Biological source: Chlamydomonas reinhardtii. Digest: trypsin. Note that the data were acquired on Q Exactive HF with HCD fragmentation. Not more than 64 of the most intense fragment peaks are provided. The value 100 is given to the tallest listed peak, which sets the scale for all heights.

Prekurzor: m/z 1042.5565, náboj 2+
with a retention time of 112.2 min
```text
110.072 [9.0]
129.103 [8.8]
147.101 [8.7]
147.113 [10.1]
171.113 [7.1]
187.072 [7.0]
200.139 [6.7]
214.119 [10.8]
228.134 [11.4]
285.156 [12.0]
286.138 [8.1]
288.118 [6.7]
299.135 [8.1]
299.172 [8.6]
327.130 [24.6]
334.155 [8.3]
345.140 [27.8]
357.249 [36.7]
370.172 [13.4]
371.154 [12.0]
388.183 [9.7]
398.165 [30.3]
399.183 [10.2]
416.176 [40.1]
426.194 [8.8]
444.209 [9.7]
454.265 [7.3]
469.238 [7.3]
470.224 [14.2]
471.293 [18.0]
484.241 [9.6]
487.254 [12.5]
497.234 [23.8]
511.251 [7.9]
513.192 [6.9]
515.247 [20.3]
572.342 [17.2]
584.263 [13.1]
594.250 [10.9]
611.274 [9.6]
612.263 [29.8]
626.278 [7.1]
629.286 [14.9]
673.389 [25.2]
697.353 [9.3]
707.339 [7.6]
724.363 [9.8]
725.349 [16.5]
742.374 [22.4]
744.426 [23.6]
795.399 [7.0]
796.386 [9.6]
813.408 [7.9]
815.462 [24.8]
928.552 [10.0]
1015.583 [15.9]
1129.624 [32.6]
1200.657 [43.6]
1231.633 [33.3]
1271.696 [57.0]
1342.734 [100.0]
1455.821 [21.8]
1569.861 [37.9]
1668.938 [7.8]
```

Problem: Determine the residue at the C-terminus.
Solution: Lysine, i.e. K.

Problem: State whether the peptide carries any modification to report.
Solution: No.

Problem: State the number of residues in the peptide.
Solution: Length: 22 residues.

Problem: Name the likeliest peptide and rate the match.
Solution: AGTDAVNIAAANSLAATTNPLK - very strong, 99%

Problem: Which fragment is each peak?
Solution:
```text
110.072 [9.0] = none
129.103 [8.8] = y1-H2O
147.101 [8.7] = none
147.113 [10.1] = y1
171.113 [7.1] = internal AV
187.072 [7.0] = internal DA
200.139 [6.7] = internal NI-CO
214.119 [10.8] = internal VN
228.134 [11.4] = internal NI
285.156 [12.0] = internal AVN
286.138 [8.1] = internal DAV
288.118 [6.7] = internal TDA
299.135 [8.1] = none
299.172 [8.6] = internal NIA
327.130 [24.6] = b4-H2O
334.155 [8.3] = none
345.140 [27.8] = b4
357.249 [36.7] = y3
370.172 [13.4] = none
371.154 [12.0] = none
388.183 [9.7] = a5
398.165 [30.3] = b5-H2O
399.183 [10.2] = none
416.176 [40.1] = b5
426.194 [8.8] = none
444.209 [9.7] = none
454.265 [7.3] = y4-NH3
469.238 [7.3] = none
470.224 [14.2] = none
471.293 [18.0] = y4
484.241 [9.6] = none
487.254 [12.5] = a6
497.234 [23.8] = b6-H2O
511.251 [7.9] = none
513.192 [6.9] = none
515.247 [20.3] = b6
572.342 [17.2] = y5
584.263 [13.1] = none
594.250 [10.9] = none
611.274 [9.6] = b7-H2O
612.263 [29.8] = b7-NH3
626.278 [7.1] = none
629.286 [14.9] = b7
673.389 [25.2] = y6
697.353 [9.3] = none
707.339 [7.6] = none
724.363 [9.8] = b8-H2O
725.349 [16.5] = b8-NH3
742.374 [22.4] = b8
744.426 [23.6] = y7
795.399 [7.0] = b9-H2O
796.386 [9.6] = b9-NH3
813.408 [7.9] = b9
815.462 [24.8] = y8
928.552 [10.0] = y9
1015.583 [15.9] = y10
1129.624 [32.6] = y11
1200.657 [43.6] = y12
1231.633 [33.3] = none
1271.696 [57.0] = y13
1342.734 [100.0] = y14
1455.821 [21.8] = y15
1569.861 [37.9] = y16
1668.938 [7.8] = y17
```

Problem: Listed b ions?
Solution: b4, b5, b6, b7, b8 and b9.